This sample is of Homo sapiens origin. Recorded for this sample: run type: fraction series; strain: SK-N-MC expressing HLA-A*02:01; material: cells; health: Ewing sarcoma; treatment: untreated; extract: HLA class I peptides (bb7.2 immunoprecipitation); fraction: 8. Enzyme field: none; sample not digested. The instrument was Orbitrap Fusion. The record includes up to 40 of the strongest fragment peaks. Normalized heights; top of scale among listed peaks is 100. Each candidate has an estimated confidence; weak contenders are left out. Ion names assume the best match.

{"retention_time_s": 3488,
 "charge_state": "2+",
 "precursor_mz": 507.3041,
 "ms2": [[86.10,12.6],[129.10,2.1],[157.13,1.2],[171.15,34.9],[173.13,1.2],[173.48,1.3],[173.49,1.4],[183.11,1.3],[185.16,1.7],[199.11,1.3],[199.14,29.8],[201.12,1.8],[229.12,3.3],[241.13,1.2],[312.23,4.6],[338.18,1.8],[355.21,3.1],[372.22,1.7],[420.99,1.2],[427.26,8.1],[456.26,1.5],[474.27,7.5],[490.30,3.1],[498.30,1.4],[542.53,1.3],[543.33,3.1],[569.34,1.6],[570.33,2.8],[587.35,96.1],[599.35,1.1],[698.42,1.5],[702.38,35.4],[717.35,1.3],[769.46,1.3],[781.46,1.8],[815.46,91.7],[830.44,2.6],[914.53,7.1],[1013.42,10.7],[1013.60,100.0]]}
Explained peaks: 86.10 (imm(L/I)); 171.15 (a2); 199.11 (internal-PT); 199.14 (b2); 201.12 (internal-ID-CO); 229.12 (internal-ID); 312.23 (b3); 355.21 (internal-PTR); 372.22 (y3-NH3); 427.26 (b4); 456.26 (internal-PTRT); 490.30 (y4); 498.30 (parent-H2O^2); 569.34 (y5-H2O); 570.33 (y5-NH3); 587.35 (y5); 702.38 (y6); 781.46 (b7); 815.46 (y7); 914.53 (y8); 1013.60 (parent)
Peptide: VVIDPTRTI 0.99
Modified residues: none
Theoretical neutral mass: 1012.5917 Da
From protein: COP9 signalosome complex subunit 5 (COPS5, Q92905)
Residues: 168-176
Organism: Homo sapiens
Residues whose order the peaks leave open: T6-R7, T8-I9